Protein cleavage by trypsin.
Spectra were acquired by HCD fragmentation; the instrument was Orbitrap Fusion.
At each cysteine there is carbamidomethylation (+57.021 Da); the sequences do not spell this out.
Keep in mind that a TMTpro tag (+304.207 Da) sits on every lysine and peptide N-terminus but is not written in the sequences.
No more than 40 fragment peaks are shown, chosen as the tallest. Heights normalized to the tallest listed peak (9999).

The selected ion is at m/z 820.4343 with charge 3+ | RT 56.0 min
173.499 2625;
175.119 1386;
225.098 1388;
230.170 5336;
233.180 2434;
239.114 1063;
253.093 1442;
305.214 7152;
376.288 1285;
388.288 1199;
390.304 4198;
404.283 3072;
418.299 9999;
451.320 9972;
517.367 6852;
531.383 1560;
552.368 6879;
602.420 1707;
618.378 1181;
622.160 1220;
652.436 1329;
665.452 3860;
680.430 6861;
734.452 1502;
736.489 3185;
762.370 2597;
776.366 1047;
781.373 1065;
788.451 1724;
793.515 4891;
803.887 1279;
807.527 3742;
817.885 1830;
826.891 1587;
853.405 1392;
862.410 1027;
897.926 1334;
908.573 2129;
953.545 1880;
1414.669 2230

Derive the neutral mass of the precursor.
2458.281 Da [(m/z − 1.00728) × 3].

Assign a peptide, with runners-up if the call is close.
IVYICCGEDHTAALTK
ID confidence: 0.99

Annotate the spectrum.
451.320: y1+
552.368: y2+
665.452: y3+
736.489: y4+
807.527: y5+
908.573: y6+
418.299: b1+
517.367: b2+
680.430: b3+
793.515: b4+
953.545: b5+
1414.669: b9+
776.366: b10++
826.891: b11++
862.410: b12++
897.926: b13++
817.885: b11-H2O++
853.405: b12-H2O++
390.304: a1+
652.436: a3+
225.098: DH-CO internal
239.114: HT internal
253.093: DH internal
305.214: whole tag